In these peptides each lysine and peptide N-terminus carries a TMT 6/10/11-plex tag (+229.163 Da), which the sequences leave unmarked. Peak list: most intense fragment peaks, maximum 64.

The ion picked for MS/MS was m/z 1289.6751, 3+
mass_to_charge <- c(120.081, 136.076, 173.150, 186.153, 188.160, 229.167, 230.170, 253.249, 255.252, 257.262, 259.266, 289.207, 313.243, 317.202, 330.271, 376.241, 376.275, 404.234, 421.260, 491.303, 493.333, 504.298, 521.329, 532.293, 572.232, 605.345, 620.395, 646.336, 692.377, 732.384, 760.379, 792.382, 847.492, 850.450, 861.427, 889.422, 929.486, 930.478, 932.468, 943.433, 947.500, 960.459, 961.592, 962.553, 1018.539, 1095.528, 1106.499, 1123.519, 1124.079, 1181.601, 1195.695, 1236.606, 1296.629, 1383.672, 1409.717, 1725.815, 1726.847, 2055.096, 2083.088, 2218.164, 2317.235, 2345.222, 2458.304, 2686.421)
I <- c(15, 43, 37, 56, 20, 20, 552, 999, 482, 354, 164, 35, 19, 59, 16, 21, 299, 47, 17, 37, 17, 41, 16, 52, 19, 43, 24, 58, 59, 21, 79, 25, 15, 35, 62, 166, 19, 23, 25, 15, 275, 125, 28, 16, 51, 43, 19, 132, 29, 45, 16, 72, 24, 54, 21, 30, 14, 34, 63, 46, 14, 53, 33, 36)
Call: SSQNNEAYLFINDKYVLLDYAPGTSNDK
Confidence: 0.99
Formula: C165[13C]12H271N38[15N]3O55
Calculated mass: 3865.9983 Da
Protein match: Albumin-2 (P08688)
Protein positions: 13-40
Protein's organism: Pisum sativum
Neutral mass: 3866.003 Da
Fragment assignments: 120.081 = imm F, 136.076 = imm Y, 230.170 = intact tag, 289.207 = a1, 317.202 = b1, 376.241 = a2, 376.275 = y1, 404.234 = b2, 491.303 = y2, 493.333 = internal KY-28, 504.298 = a3, 521.329 = internal KY, 532.293 = b3, 572.232 = internal PGTSND, 605.345 = y3, 620.395 = internal KYV, 646.336 = b4, 692.377 = y4, 732.384 = a5, 760.379 = b5, 850.450 = y6, 861.427 = a6, 889.422 = b6, 929.486 = y7-18, 930.478 = y7-17, 932.468 = a7, 943.433 = b7-17, 947.500 = y7, 960.459 = b7, 1018.539 = y8, 1095.528 = a8, 1106.499 = b8-17, 1123.519 = b8, 1181.601 = y9, 1236.606 = b9, 1296.629 = y10, 1383.672 = b10, 1409.717 = y11, 1725.815 = b13, 2055.096 = a14, 2083.088 = b14, 2317.235 = a16, 2345.222 = b16, 2458.304 = b17, 2686.421 = b19

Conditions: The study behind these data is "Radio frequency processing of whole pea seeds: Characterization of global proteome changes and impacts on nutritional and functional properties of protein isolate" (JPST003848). Sample organism: Lathyrus oleraceus subsp. oleraceus. The sample: material: seed protein isolate. Protease for the digest: trypsin. Note that the instrument was Q Exactive.